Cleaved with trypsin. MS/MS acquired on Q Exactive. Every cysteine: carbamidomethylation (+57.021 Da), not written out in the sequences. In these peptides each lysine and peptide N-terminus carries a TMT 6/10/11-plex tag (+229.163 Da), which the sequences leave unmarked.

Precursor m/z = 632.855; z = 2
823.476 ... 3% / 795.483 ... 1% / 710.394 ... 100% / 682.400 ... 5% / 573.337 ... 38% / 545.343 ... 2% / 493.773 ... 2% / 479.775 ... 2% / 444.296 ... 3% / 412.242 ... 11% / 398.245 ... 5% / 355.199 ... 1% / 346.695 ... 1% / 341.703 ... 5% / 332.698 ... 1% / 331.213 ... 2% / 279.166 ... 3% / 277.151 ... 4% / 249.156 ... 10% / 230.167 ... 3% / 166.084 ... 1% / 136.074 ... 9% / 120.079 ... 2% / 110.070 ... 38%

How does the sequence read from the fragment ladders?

The neutral mass is 1263.695 Da for the 2+ precursor at m/z 632.855.

b ions in order from the N-terminus, measured from a proton (1.007):
b1 331.213: +330.206 = T with the terminal +229.16
b2 444.296: +113.083 = L/I
b3 573.337: +129.041 = E
b4 710.394: +137.057 = H
b5 823.476: +113.082 = L/I
How far from the last b ion to MH+ minus water? 423.22 = a stretch that the mass alone does not identify

So far the sequence reads TLEHL<423.22>, with masses in place of the unread parts. Mass does not tell L from I, so L stands for either.

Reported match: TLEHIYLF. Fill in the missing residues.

The gap of 423.22 is YLF, calculated 423.216.
Total: 1263.707 Da calculated, 1263.695 Da from the precursor.

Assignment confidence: 99%
Annotated peaks: immonium H (110.07), immonium F (120.08), immonium Y (136.07), y1 (166.08), whole tag (230.17), int IY-CO (249.16), int IY (277.15), y2 (279.17), b1 (331.21), b4-H2O++ (346.70), b5++ (412.24), b2 (444.30), b6++ (493.77), a3 (545.34), b3 (573.34), a4 (682.40), b4 (710.39), a5 (795.48), b5 (823.48)